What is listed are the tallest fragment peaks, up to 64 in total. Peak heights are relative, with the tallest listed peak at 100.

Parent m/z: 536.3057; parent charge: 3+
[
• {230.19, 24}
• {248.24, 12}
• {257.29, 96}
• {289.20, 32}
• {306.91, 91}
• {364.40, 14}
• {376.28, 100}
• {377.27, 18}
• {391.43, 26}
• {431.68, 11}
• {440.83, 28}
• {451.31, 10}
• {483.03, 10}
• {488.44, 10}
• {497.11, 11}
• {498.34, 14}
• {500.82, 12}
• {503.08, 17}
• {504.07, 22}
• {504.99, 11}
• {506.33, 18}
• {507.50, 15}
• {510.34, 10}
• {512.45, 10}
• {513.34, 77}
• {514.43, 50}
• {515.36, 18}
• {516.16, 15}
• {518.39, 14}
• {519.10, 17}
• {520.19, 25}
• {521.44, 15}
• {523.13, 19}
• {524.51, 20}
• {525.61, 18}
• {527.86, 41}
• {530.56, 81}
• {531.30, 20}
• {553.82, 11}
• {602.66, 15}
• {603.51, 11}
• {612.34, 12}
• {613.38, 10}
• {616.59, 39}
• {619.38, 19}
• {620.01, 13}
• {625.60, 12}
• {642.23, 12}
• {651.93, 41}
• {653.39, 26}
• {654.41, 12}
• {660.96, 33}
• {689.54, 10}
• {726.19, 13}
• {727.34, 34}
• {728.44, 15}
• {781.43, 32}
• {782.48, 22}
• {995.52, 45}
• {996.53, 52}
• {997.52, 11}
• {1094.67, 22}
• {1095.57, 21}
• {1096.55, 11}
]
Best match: (tmt)-EFFQVDVHK(tmt)
Estimated confidence: confident
Theoretical neutral mass: 1605.8921 Da | Mass error: +2.0 ppm | Explained intensity: 50% | Taxon: Mus musculus | Observed mass: 1605.895 Da | Specificity: one end was not made by the enzyme
Labelled peaks: [(376.28, "y_1"), (257.29, "y_2++"), (306.91, "y_3++"), (530.56, "parent-H2O+++"), (513.34, "y_2"), (995.52, "b_6"), (616.59, "b_8++"), (727.34, "y_4"), (781.43, "b_4"), (440.83, "b_5++"), (391.43, "b_4++"), (653.39, "b_3"), (1094.67, "b_7"), (506.33, "b_2"), (377.27, "y_1 isotope"), (728.44, "y_4 isotope"), (364.40, "y_4++"), (498.34, "b_6++"), (654.41, "b_3 isotope"), (612.34, "y_3")]

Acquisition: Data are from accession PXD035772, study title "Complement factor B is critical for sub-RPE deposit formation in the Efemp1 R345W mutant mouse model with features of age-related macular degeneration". This sample is of Mus musculus origin. Proteolysis was carried out with trypsin. The peptide ions were fragmented by CID; the mass spectrometer was Orbitrap Fusion Lumos. Fragments were measured at unit resolution, so match them within 0.5 m/z.